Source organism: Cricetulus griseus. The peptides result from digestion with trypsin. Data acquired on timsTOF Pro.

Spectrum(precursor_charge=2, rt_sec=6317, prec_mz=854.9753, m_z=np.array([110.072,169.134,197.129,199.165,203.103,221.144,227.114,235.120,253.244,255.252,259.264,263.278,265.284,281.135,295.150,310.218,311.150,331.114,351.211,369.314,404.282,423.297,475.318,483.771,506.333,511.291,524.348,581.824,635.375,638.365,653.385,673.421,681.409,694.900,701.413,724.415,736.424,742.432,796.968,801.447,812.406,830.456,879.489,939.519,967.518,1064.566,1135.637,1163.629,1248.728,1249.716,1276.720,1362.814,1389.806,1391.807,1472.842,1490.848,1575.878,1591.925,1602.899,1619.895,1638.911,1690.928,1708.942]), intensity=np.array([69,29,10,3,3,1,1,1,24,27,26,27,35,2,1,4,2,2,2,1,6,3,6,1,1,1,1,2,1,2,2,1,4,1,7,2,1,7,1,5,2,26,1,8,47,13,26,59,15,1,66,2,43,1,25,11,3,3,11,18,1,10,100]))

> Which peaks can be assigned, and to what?
imm. H (110.072); internal-PV-CO (169.134); internal-PV (197.129); internal-HP (235.120); b1 (404.282); internal-PVLL (423.297); b2 (475.318); internal-PVLLTE (653.385); a4 (673.421); b4 (701.413); y7-H2O (724.415); y7 (742.432); b12-H2O++ (801.447); b5 (830.456); y8 (879.489); a6 (939.519); b6 (967.518); b7 (1064.566); a8 (1135.637); b8 (1163.629); a9 (1248.728); b9 (1276.720); b10 (1389.806); b11-H2O (1472.842); b11 (1490.848); b12 (1619.895); precursor (1708.942)

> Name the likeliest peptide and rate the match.
(tmtpro)-VAPEEHPVLLTEA [99%]

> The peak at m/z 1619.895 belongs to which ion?
It is b12 at m/z 1619.895: the first 12 residues (VAPEEHPVLLTE), charge 1+.

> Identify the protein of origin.
Actin, cytoplasmic 1 (ACTB, P48975), residues 96 to 108 (other genes whose proteins hold it: 3).

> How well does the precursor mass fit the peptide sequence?
Against the calculated m/z of 854.9757, the error is -0.4 ppm.

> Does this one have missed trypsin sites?
The peptide contains none.